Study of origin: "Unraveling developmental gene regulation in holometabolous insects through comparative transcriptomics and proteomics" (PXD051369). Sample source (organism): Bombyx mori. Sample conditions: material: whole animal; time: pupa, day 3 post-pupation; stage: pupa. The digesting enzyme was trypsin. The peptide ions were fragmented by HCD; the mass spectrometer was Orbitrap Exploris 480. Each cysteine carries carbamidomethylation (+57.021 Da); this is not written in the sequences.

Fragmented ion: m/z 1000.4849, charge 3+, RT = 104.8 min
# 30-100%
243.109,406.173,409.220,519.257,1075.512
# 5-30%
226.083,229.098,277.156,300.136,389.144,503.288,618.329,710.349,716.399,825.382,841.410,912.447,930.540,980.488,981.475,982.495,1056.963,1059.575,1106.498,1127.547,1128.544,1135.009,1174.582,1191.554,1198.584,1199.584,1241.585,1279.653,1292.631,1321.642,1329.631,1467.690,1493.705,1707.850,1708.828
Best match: NAGFSTADKTWLPMAEGYETLNVEVQK, probability 0.90
Formula: C133H203N33O44S
Theoretical neutral mass: 2998.4382 Da
Precursor mass error: -1.8 ppm
Matched intensity: 31%
Bond coverage: 8 of 26
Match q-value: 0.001
Protein match: alpha-glucosidase (BmMal1, H9J0L9)
Measured neutral mass: 2998.433 Da
Stretches of unproven order: N1-G3, F4-L12, P13-E16, G17-Y18, T20-L21, E24-K27
Ion assignments:
  226.08 b3-17
  243.11 b3
  503.29 y4
  716.40 y6
  930.54 y8
  1059.58 y9
  1199.58 b22^2+
  1279.65 y11
  1292.63 b12
  1707.85 y15